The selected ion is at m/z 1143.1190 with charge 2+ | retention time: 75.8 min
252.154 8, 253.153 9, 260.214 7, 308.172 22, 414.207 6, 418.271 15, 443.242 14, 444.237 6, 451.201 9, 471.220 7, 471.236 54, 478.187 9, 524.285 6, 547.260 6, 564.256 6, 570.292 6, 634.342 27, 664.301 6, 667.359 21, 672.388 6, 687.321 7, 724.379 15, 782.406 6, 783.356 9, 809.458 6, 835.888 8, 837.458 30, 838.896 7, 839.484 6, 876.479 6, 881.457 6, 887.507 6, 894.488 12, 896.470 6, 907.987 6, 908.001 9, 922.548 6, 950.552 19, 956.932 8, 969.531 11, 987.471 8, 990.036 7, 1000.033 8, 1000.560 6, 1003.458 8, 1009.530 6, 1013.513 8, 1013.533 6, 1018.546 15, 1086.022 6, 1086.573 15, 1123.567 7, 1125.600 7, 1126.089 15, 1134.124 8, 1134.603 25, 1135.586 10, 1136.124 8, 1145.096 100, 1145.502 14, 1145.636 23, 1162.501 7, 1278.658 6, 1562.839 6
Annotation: [(471.236, "b4"), (837.458, "b8"), (634.342, "y6"), (1134.603, "precursor-NH3++"), (308.172, "b3"), (667.359, "b6"), (950.552, "b9"), (418.271, "y4"), (724.379, "b7"), (1086.573, "y21++"), (443.242, "a4"), (894.488, "y8"), (908.001, "y18++"), (1134.124, "precursor-H2O++"), (1278.658, "y12"), (876.479, "y8-H2O"), (922.548, "a9"), (1009.530, "y20-NH3++"), (1013.533, "b20++")]
Proposed sequence: IHGYPVGILGNNGVLFSESALK, probability 0.99
Mods: none | Monoisotopic mass: 2284.2216 Da | Mass error: +0.8 ppm | Bonds covered: 12 of 21 | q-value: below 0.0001 | Neutral mass: 2284.223 Da

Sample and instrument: The biological source of the sample is Adineta vaga. Proteins were digested with trypsin. Acquisition instrument: timsTOF Pro.